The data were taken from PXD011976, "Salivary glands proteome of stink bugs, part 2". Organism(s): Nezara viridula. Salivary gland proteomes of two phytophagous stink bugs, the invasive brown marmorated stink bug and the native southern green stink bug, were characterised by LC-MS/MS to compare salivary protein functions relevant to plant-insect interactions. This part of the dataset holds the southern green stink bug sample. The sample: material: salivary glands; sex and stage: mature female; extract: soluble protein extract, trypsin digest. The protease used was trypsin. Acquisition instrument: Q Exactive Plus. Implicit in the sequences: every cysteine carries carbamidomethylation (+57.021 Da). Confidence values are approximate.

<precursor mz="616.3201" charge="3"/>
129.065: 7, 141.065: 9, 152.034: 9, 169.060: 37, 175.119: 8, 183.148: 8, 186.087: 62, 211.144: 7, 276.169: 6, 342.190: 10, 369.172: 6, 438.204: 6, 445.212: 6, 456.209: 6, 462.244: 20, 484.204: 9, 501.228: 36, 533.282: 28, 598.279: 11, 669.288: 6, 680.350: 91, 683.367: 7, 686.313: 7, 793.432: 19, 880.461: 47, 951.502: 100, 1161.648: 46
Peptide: GQPTSTNPIASIFAWTR (0.99)
Chemical formula: C83H127N23O25
Calculated mass: 1845.9373 Da
Precursor mass error: +0.6 ppm
Intensity explained: 88%
Bond coverage: 10 of 16
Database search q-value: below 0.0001
Labelled peaks: b2-NH3 (169.06), y1 (175.12), int PI-CO (183.15), b2 (186.09), int PI (211.14), y2 (276.17), y3 (462.24), int PTSTN (501.23), y4 (533.28), int PTSTNP (598.28), b7-NH3 (669.29), y5 (680.35), b7 (686.31), y6 (793.43), y7 (880.46), y8 (951.50), y10 (1161.65)